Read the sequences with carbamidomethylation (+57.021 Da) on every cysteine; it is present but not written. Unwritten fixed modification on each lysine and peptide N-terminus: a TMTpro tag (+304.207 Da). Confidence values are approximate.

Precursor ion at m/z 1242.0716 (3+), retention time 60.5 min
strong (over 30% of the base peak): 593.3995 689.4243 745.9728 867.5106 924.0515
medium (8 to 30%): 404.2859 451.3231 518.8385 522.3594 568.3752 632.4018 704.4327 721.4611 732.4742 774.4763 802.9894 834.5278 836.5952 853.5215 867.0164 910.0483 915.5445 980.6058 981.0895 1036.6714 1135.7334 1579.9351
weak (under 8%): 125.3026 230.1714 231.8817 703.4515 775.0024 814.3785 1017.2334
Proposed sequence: VKAEVQNLGGELIVSGLDSATSLIQAAK 99%
Elemental formula: C146[13C]21H286N36[15N]6O51
Monoisotopic mass: 3723.1604 Da
Error: +8.7 ppm
Intensity explained: 78%
Cleavages seen: 16 of 27
Order not shown by the fragments: A3-E4, V14-I24
Annotated peaks: b1 (404.2859) | y1 (451.3231) | b4++ (518.8385) | y2 (522.3594) | b5++ (568.3752) | y3 (593.3995) | b6++ (632.4018) | b7++ (689.4243) | y4-H2O (703.4515) | y4-NH3 (704.4327) | y4 (721.4611) | b8++ (745.9728) | b9++ (774.4763) | b10++ (802.9894) | b2 (836.5952) | b11++ (867.5106) | b12-NH3++ (915.5445) | b12++ (924.0515) | b13++ (980.6058) | b4 (1036.6714) | b5 (1135.7334)

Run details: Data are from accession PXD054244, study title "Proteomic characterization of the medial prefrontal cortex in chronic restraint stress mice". Species: Mus musculus. Sample conditions: material: medial prefrontal cortex. Digest: trypsin. The instrument was Orbitrap Fusion Lumos.